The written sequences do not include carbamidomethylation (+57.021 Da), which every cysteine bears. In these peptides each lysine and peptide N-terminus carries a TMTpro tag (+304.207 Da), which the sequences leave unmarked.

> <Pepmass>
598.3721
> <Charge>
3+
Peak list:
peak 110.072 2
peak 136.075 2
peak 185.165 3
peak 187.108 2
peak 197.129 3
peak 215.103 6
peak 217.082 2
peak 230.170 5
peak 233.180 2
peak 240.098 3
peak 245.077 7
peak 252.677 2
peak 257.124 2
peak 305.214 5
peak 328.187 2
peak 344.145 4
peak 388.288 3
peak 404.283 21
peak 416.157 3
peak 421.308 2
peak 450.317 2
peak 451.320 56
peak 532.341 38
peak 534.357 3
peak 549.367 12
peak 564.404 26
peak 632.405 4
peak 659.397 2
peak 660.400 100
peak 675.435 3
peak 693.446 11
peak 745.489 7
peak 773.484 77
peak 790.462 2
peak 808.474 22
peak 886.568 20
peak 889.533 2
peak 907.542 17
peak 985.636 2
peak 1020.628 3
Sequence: VQQLIVDELK
Assignment confidence: almost certain, 99%
Close rivals: none
Mods: only the fixed ones
Elemental formula: C69[13C]14H143N15[15N]4O23
Calculated monoisotopic mass: 1792.0955 Da
Precursor error: -0.6 ppm
Backbone bonds with an ion: 9 of 9
Protein: L-amino-acid oxidase (RNLS, A0A9F2R7G3)
Position in protein: 264-273
Taxon: Python bivittatus
What each peak is: 451.32 = y1, 564.40 = y2, 693.45 = y3, 808.47 = y4, 907.54 = y5, 1020.63 = y6, 404.28 = b1, 532.34 = b2, 660.40 = b3, 773.48 = b4, 886.57 = b5, 985.64 = b6, 675.44 = y3-H2O, 790.46 = y4-H2O, 889.53 = y5-H2O, 632.41 = a3, 745.49 = a4, 187.11 = internal VD-CO, 215.10 = internal VD, 217.08 = internal DE-CO, 245.08 = internal DE, 257.12 = internal QQ, 328.19 = internal IVD, 344.15 = internal VDE, 305.21 = whole tag

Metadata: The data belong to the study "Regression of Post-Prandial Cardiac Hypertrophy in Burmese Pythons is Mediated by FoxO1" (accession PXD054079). The sample material stems from Python bivittatus. Sample details: material: heart ventricle tissue; mixed: pooled feeding timepoints (TMT multiplex). Cleavage enzyme: trypsin. Recorded on Q Exactive HF-X. The peak lists were processed by MaxQuant, which moves fragments of known charge to their 1+ m/z.